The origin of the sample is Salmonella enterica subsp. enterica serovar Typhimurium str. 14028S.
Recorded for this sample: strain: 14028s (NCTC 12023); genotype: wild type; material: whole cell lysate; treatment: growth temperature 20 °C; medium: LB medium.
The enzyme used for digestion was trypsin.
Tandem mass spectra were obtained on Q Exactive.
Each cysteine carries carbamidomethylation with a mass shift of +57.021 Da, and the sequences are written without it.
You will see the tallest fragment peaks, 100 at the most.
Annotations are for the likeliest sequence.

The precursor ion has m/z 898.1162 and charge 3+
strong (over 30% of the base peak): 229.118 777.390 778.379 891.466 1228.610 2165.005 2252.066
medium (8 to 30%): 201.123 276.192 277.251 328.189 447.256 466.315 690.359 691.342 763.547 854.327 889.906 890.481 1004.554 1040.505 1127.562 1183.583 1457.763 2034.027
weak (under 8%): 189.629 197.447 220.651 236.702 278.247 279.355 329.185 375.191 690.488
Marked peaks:
201.123  a2
229.118  b2
328.189  b3
1228.610  y10
1457.763  y12
2165.005  y19
2252.066  y20
Plausible peptides:
1. VEVLSSGADDYVTKPFHIEEVMAR - 0.90
Formula: C119H186N30O39S
Calculated monoisotopic mass: 2691.3214 Da
Share of listed intensity explained: 42%
Bond coverage: 6 of 23
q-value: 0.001
Residues whose order the peaks leave open: V1-E2, S6-V12, T13-K14, P15-R24